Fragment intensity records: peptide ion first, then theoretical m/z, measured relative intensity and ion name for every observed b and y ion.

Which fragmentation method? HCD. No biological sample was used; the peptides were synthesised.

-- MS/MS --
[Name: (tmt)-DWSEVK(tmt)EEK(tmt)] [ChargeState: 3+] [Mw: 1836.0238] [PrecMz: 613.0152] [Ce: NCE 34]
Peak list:
x = 345.197; I = 100; assignment = b1
x = 376.276; I = 52; assignment = y1
x = 496.313; I = 15; assignment = y4++
x = 505.318; I = 23; assignment = y2
x = 531.276; I = 13; assignment = b2
x = 545.847; I = 32; assignment = y5++
x = 602.342; I = 22; assignment = b6++
x = 610.369; I = 13; assignment = y6++
x = 618.308; I = 11; assignment = b3
x = 634.361; I = 19; assignment = y3
x = 653.885; I = 24; assignment = y7++
x = 666.864; I = 15; assignment = b7++
x = 731.385; I = 14; assignment = b8++
x = 746.924; I = 40; assignment = y8++
x = 846.419; I = 8; assignment = b5

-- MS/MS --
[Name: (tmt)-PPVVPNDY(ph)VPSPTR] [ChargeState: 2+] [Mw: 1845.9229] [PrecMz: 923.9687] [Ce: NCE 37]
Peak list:
x = 175.119; I = 29; assignment = y1
x = 327.223; I = 7; assignment = b1
x = 373.219; I = 37; assignment = y3
x = 424.276; I = 5; assignment = b2
x = 460.251; I = 4; assignment = y4
x = 523.344; I = 69; assignment = b3
x = 557.304; I = 28; assignment = y5
x = 622.413; I = 100; assignment = b4
x = 656.373; I = 7; assignment = y6
x = 833.508; I = 3; assignment = b6
x = 899.402; I = 34; assignment = y7
x = 948.535; I = 22; assignment = b7
x = 1014.429; I = 5; assignment = y8
x = 1191.565; I = 7; assignment = b8
x = 1225.525; I = 57; assignment = y10
x = 1290.633; I = 4; assignment = b9
x = 1324.593; I = 11; assignment = y11
x = 1520.714; I = 22; assignment = y13
x = 1672.818; I = 6; assignment = b13

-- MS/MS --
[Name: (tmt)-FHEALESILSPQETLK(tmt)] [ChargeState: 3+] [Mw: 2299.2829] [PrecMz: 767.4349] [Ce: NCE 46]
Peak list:
x = 257.652; I = 16; assignment = b2++
x = 322.174; I = 78; assignment = b3++
x = 357.692; I = 100; assignment = b4++
x = 376.276; I = 53; assignment = y1
x = 377.239; I = 25; assignment = b1
x = 414.234; I = 13; assignment = b5++
x = 478.756; I = 10; assignment = b6++
x = 489.360; I = 22; assignment = y2
x = 514.298; I = 43; assignment = b2
x = 516.300; I = 1; assignment = y7++
x = 522.272; I = 5; assignment = b7++
x = 590.407; I = 23; assignment = y3
x = 629.384; I = 2; assignment = y9++
x = 643.340; I = 44; assignment = b3
x = 714.377; I = 52; assignment = b4
x = 719.450; I = 18; assignment = y4
x = 827.461; I = 15; assignment = b5
x = 829.482; I = 3; assignment = y13++
x = 847.509; I = 6; assignment = y5
x = 944.561; I = 9; assignment = y6
x = 956.504; I = 14; assignment = b6
x = 1031.593; I = 3; assignment = y7
x = 1043.536; I = 6; assignment = b7

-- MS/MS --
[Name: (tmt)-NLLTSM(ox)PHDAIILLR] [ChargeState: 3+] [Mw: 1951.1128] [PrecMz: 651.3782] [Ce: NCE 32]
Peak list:
x = 175.119; I = 42; assignment = y1
x = 288.203; I = 6; assignment = y2
x = 344.213; I = 8; assignment = b1
x = 401.287; I = 9; assignment = y3
x = 457.297; I = 28; assignment = b2
x = 475.793; I = 41; assignment = y8++
x = 514.371; I = 17; assignment = y4
x = 524.319; I = 100; assignment = y9++
x = 570.308; I = 7; assignment = b8++
x = 570.381; I = 26; assignment = b3
x = 627.455; I = 23; assignment = y5
x = 627.821; I = 31; assignment = b9++
x = 641.353; I = 6; assignment = y11++
x = 663.340; I = 26; assignment = b10++
x = 671.429; I = 28; assignment = b4
x = 698.492; I = 53; assignment = y6
x = 719.882; I = 23; assignment = b11++
x = 758.461; I = 44; assignment = b5
x = 776.424; I = 19; assignment = b12++
x = 813.519; I = 94; assignment = y7
x = 832.966; I = 10; assignment = b13++
x = 889.508; I = 8; assignment = b14++
x = 905.496; I = 43; assignment = b6
x = 950.578; I = 31; assignment = y8
x = 1047.631; I = 69; assignment = y9

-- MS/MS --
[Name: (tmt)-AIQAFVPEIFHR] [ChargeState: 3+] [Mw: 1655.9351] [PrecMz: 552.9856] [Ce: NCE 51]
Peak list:
x = 175.119; I = 29; assignment = y1
x = 301.207; I = 51; assignment = b1
x = 312.178; I = 7; assignment = y2
x = 414.291; I = 60; assignment = b2
x = 459.246; I = 9; assignment = y3
x = 542.350; I = 100; assignment = b3
x = 572.330; I = 11; assignment = y4
x = 613.387; I = 42; assignment = b4
x = 701.373; I = 7; assignment = y5
x = 760.456; I = 4; assignment = b5
x = 798.426; I = 9; assignment = y6

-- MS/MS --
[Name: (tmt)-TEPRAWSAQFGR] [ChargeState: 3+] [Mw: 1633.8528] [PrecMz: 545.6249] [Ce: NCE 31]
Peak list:
x = 175.119; I = 3; assignment = y1
x = 331.218; I = 2; assignment = b1
x = 357.211; I = 4; assignment = b4++
x = 379.209; I = 1; assignment = y3
x = 460.260; I = 47; assignment = b2
x = 507.267; I = 2; assignment = y4
x = 564.804; I = 2; assignment = b8++
x = 578.305; I = 3; assignment = y5
x = 588.307; I = 100; assignment = y10++
x = 628.833; I = 7; assignment = b9++
x = 665.337; I = 6; assignment = y6
x = 702.367; I = 3; assignment = b10++
x = 730.878; I = 6; assignment = b11++
x = 851.416; I = 4; assignment = y7
x = 922.453; I = 5; assignment = y8

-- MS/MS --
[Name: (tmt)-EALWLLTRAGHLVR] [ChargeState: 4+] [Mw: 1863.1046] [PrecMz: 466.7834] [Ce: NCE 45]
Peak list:
x = 175.119; I = 33; assignment = y1
x = 262.669; I = 2; assignment = y4++
x = 274.187; I = 7; assignment = y2
x = 359.213; I = 69; assignment = b1
x = 387.271; I = 8; assignment = y3
x = 404.749; I = 2; assignment = y7++
x = 430.250; I = 100; assignment = b2
x = 455.272; I = 8; assignment = y8++
x = 511.815; I = 14; assignment = y9++
x = 524.330; I = 3; assignment = y4
x = 543.334; I = 50; assignment = b3
x = 568.357; I = 10; assignment = y10++
x = 581.352; I = 9; assignment = y5
x = 652.389; I = 15; assignment = y6
x = 661.396; I = 1; assignment = y11++
x = 729.413; I = 6; assignment = b4
x = 842.497; I = 1; assignment = b5

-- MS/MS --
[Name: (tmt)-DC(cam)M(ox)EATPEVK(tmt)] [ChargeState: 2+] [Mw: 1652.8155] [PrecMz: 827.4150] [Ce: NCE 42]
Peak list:
x = 345.197; I = 79; assignment = b1
x = 376.276; I = 89; assignment = y1
x = 475.344; I = 51; assignment = y2
x = 505.228; I = 36; assignment = b2
x = 604.387; I = 7; assignment = y3
x = 652.263; I = 2; assignment = b3
x = 701.440; I = 100; assignment = y4
x = 781.306; I = 6; assignment = b4
x = 802.487; I = 14; assignment = y5
x = 852.343; I = 4; assignment = b5
x = 873.524; I = 9; assignment = y6
x = 953.391; I = 3; assignment = b6
x = 1002.567; I = 4; assignment = y7

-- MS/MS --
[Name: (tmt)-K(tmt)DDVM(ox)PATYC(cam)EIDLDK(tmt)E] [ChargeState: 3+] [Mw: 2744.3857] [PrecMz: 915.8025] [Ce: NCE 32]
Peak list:
x = 148.060; I = 3; assignment = y1
x = 294.218; I = 2; assignment = b1++
x = 351.731; I = 31; assignment = b2++
x = 409.245; I = 100; assignment = b3++
x = 458.779; I = 36; assignment = b4++
x = 505.318; I = 80; assignment = y2
x = 532.297; I = 75; assignment = b5++
x = 580.823; I = 14; assignment = b6++
x = 587.428; I = 8; assignment = b1
x = 616.341; I = 44; assignment = b7++
x = 620.345; I = 39; assignment = y3
x = 666.865; I = 29; assignment = b8++
x = 702.455; I = 10; assignment = b2
x = 733.429; I = 49; assignment = y4
x = 748.397; I = 7; assignment = b9++
x = 817.482; I = 31; assignment = b3
x = 828.412; I = 10; assignment = b10++
x = 841.911; I = 8; assignment = y12++
x = 848.456; I = 73; assignment = y5
x = 892.934; I = 15; assignment = b11++
x = 949.476; I = 5; assignment = b12++
x = 961.540; I = 37; assignment = y6
x = 1006.989; I = 8; assignment = b13++
x = 1063.586; I = 19; assignment = b5
x = 1090.583; I = 20; assignment = y7
x = 1250.614; I = 27; assignment = y8
x = 1413.677; I = 19; assignment = y9
x = 1514.725; I = 8; assignment = y10
x = 1682.814; I = 5; assignment = y12